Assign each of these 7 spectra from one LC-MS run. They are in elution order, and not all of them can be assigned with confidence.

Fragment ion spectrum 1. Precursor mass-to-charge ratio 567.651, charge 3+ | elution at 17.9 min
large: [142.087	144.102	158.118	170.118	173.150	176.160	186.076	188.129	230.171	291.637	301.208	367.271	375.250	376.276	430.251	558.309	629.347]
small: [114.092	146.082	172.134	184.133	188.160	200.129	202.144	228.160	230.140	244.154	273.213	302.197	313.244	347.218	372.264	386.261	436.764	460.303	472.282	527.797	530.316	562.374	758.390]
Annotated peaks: none
Match: not identified
Precursor neutral mass: 1699.931 Da

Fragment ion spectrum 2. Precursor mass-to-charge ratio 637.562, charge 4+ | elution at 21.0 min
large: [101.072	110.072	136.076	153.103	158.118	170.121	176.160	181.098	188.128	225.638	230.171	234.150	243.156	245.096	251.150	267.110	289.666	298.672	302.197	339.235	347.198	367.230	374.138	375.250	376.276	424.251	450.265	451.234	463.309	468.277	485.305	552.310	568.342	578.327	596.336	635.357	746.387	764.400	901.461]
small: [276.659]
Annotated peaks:
376.276: y1+
463.309: y2+
635.357: y4+
764.400: y5+
901.461: y6+
451.234: y6++
367.230: b1+
468.277: b2+
596.336: b3+
298.672: b3++
347.198: b4++
746.387: y5-H2O+
450.265: b2-H2O+
225.638: b2-H2O++
339.235: a1+
568.342: a3+
245.096: int(PM(ox))
251.150: int(LH)
267.110: int(HE)
374.138: int(PM(ox)E)
101.072: imm Q
110.072: imm H
136.076: imm Y
230.171: whole tag
Match: (tmt)-HTQPM(ox)EQN(deam)GTYLHEGDSK(tmt)
ID confidence: 85%
Alternatives: something else (15%)
Source protein: Dystonin (Dst, Q91ZU6)
Precursor neutral mass: 2546.219 Da
Residues whose order the peaks leave open: M5-L12, G15-D16

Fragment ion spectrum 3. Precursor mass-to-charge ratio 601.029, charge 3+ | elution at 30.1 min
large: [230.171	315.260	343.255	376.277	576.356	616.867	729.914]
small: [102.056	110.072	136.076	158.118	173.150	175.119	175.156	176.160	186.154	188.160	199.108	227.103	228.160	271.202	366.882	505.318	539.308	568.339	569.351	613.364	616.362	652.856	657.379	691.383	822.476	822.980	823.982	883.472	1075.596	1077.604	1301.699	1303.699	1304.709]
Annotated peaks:
376.277: y1+
505.318: y2+
576.356: y3+
691.383: y4+
568.339: y6++
616.867: y7++
729.914: y9++
343.255: b1+
569.351: b3+
613.364: b7++
315.260: a1+
199.108: int(PE-CO)
227.103: int(PE)
657.379: int(PSK(tmt)N(deam))
883.472: int(PEPSK(tmt)N(deam))
102.056: imm E
230.171: whole tag
Match: (tmt)-LPEPSK(tmt)N(deam)AEK(tmt)
ID confidence: 99%
Source protein: Kelch-like protein 41 (Klhl41, A2AUC9)
Precursor neutral mass: 1800.065 Da
Residues whose order the peaks leave open: P2-E3, S5-K6

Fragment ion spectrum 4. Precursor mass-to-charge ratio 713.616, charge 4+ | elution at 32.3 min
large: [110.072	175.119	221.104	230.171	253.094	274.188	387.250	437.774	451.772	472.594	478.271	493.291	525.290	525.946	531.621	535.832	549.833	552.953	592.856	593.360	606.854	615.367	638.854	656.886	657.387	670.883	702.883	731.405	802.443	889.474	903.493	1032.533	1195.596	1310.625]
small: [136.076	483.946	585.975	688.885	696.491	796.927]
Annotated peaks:
175.119: y1+
274.188: y2+
731.405: y6+
802.443: y7+
889.474: y8+
1032.533: y9+
1195.596: y10+
1310.625: y11+
387.250: b3++
451.772: b4++
525.290: b5++
638.854: b7++
702.883: b8++
552.953: b10+++
253.094: int(HD)
110.072: imm H
136.076: imm Y
230.171: whole tag
Match: (tmt)-GK(tmt)EEM(ox)LNQHDYE(me)SASLQEVR
ID confidence: 85%
Alternatives: something else (15%)
Source protein: Alpha-actinin-3 (Actn3, O88990)
Precursor neutral mass: 2850.435 Da
Residues whose order the peaks leave open: G1-E3, L6-N7, S15-E18

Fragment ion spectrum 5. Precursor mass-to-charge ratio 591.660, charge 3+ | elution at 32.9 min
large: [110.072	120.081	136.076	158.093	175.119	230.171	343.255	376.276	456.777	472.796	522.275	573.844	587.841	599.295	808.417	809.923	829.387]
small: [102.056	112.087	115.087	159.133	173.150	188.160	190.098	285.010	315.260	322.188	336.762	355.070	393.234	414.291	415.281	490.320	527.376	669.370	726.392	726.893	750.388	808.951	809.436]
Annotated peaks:
175.119: y1+
322.188: y2+
599.295: y4+
829.387: y6+
343.255: b1+
415.281: b3++
472.796: b4++
587.841: b6++
669.370: b7++
726.392: b8++
158.093: y1-NH3+
315.260: a1+
102.056: imm E
112.087: imm R-NH3
120.081: imm F
136.076: imm Y
230.171: whole tag
726.893: b8++ M+1
Match: (tmt)-LK(tmt)EN(deam)TEYNFR
ID confidence: 99%
Source protein: Titin (Ttn, A2ASS6)
Precursor neutral mass: 1771.958 Da
Residues whose order the peaks leave open: K2-E3, T5-E6

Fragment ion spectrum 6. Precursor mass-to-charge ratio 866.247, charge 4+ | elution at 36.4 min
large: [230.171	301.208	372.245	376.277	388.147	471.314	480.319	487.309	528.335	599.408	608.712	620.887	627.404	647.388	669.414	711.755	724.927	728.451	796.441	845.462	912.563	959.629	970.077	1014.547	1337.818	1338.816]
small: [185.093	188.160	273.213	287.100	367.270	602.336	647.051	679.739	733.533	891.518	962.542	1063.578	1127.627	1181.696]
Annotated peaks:
376.277: y1+
733.533: y2+
367.270: y2++
959.629: y4+
480.319: y4++
620.887: y7++
1337.818: y8+
669.414: y8++
912.563: y10++
608.712: y10+++
970.077: y11++
647.051: y11+++
711.755: y13+++
301.208: b1+
372.245: b2+
471.314: b3+
528.335: b4+
627.404: b5+
728.451: b6+
1014.547: b9+
1127.627: b10+
724.927: y9-H2O++
273.213: a1+
599.408: a5+
185.093: int(PS)
287.100: int(GND)
388.147: int(TGND)
487.309: int(K(tmt)E)
602.336: int(N(deam)K(tmt)E)
796.441: int(PPN(deam)K(tmt)E)
230.171: whole tag
1338.816: y8+ M+1
Match: (tmt)-AAVGVTGNDITTPPN(deam)K(tmt)EPPPSPEK(tmt)K(tmt)
ID confidence: 98%
Source protein: Microtubule-associated protein 4 (Map4, P27546)
Precursor neutral mass: 3460.959 Da
Residues whose order the peaks leave open: G7-D9, K16-E17, P19-S21, P22-E23

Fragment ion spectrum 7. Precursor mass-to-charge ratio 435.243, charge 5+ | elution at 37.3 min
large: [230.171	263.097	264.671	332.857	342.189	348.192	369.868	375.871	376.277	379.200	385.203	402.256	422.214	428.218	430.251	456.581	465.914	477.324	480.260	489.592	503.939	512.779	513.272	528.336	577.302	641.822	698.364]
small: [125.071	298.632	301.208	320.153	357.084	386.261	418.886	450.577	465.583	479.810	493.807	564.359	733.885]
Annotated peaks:
376.277: y1+
477.324: y2+
564.359: y3+
301.208: b1+
430.251: b2+
493.807: b5++
577.302: b6++
641.822: b7++
698.364: b8++
733.885: b9++
402.256: a2+
230.171: whole tag
Match: (tmt)-AEQAK(tmt)EEIAAASTK(tmt) + a calcium ion in place of two protons (+37.947 Da) (site open)
ID confidence: 90%
Source protein: Triadin (Trdn, E9Q9K5)
Precursor neutral mass: 2171.179 Da

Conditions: This sample is of Mus musculus origin. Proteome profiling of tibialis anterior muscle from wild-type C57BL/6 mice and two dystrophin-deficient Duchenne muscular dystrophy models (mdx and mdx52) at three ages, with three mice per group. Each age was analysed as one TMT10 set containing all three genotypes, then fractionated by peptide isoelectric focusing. The protease here was trypsin. Fragment spectra were generated by HCD and measured on Q Exactive.